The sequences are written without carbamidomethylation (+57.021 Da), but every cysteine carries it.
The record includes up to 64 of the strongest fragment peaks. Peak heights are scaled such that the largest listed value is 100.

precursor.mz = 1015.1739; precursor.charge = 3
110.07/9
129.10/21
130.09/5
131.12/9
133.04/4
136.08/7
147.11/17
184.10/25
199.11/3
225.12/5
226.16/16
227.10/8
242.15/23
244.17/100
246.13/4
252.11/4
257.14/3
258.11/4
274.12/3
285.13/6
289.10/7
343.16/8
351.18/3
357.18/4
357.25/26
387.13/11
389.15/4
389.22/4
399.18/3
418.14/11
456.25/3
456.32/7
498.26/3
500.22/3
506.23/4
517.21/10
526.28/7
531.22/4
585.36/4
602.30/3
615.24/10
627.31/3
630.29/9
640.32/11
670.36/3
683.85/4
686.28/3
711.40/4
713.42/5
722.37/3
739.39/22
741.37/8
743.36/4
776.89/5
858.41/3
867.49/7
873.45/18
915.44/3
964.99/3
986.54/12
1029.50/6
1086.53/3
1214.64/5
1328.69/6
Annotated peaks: 147.11 -> y1 +K; 244.17 -> y2 +P; 357.25 -> y3 +L; 456.32 -> y4 +V; 585.36 -> y5 +E; 713.42 -> y6 +Q; 873.45 -> y7 +C; 986.54 -> y8 +I; 1214.64 -> y9 +K(succ); 1328.69 -> y10 +N; 242.15 -> b2 +LQ; 389.22 -> b3 +F; 526.28 -> b4 +H; 640.32 -> b5 +N; 739.39 -> b6 +V; 867.49 -> b7 +K; 627.31 -> b10^2 +PEC; 683.85 -> b11^2 +L; 741.37 -> b12^2 +D; 776.89 -> b13^2 +A; 858.41 -> b14^2 +Y; 915.44 -> b15^2 +N; 1029.50 -> b16^2 +K(succ); 129.10 -> y1-H2O; 130.09 -> y1-NH3; 226.16 -> y2-H2O; 225.12 -> b2-NH3; 722.37 -> b6-NH3; 711.40 -> a6; 199.11 -> internal PE-CO; 227.10 -> internal PE; 246.13 -> internal CL-CO; 252.11 -> internal HN; 257.14 -> internal FH-CO; 258.11 -> internal QE; 274.12 -> internal CL; 285.13 -> internal FH; 289.10 -> internal CQ; 343.16 -> internal NK(succ); 351.18 -> internal HNV; 357.18 -> internal QEV; 387.13 -> internal PEC; 389.15 -> internal CLD; 399.18 -> internal FHN; 418.14 -> internal CQE; 456.25 -> internal NK(succ)I; 500.22 -> internal PECL; 506.23 -> internal YNK(succ); 517.21 -> internal CQEV; 531.22 -> internal ICQE; 615.24 -> internal PECLD; 630.29 -> internal K(succ)ICQ; 110.07 -> H immonium; 133.04 -> C(cam) immonium; 136.08 -> Y immonium
Possible sequences:
1. LQFHNVKPECLDAYNK(succ)ICQEVLPK, 99%
Modifications: succinylation on K16 | Elemental formula: C135H211N35O41S2 | Calculated mass: 3042.4943 Da | Precursor error: +1.8 ppm | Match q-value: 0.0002 | From protein: Protein NipSnap homolog 2 (Nipsnap2, O55126) | Precursor neutral mass: 3042.500 Da

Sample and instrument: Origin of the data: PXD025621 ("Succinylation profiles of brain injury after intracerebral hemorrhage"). The sample material stems from Mus musculus. The study asks how lysine succinylation of brain proteins changes after intracerebral hemorrhage in mice. Hemorrhage was induced by collagenase injection into the left striatum, with saline-injected sham controls. Brain tissue was taken 3 days later for label-free quantitative succinylproteomics, with three biological replicates per group. Experimental condition: strain: C57BL/6; material: brain tissue; treatment: sham (saline injection); time: 3 days after surgery; extract: succinyllysine-enriched peptides. Enzyme: trypsin. The fragmentation method was HCD, and the measurements were made on Q Exactive HF.